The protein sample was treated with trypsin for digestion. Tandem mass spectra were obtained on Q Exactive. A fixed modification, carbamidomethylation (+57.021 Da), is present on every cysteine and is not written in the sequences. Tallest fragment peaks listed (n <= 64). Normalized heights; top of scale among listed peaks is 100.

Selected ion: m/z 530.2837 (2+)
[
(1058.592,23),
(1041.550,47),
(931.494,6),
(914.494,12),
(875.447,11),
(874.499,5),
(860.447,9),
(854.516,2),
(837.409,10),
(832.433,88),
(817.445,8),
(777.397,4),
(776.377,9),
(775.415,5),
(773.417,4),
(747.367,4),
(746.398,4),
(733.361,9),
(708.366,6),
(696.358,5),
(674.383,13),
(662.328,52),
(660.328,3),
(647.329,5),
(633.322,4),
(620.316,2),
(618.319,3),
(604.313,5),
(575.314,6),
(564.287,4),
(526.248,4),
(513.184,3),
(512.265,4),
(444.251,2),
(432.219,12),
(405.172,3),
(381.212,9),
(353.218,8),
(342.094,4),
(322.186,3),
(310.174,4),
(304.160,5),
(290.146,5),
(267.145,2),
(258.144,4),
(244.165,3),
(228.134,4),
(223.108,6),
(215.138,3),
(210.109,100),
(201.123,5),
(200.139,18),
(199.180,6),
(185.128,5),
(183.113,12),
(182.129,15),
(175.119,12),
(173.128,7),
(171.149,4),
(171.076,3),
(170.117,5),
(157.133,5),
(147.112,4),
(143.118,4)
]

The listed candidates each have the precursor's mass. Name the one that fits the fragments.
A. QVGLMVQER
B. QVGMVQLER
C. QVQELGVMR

Selected: A, QVGLMVQER. b and y ions matched to peaks: 8 for A, 6 for B and 4 for C.

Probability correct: 0.99
Fragment ions: y1+ 175.119 | a2+ 200.139 | b2+ 228.134 | b3-H2O+ 267.145 | y2+ 304.160 | b4-NH3+ 381.212 | y3+ 432.219 | y5+ 662.328 | y6+ 775.415 | y7+ 832.433 | y8+ 931.494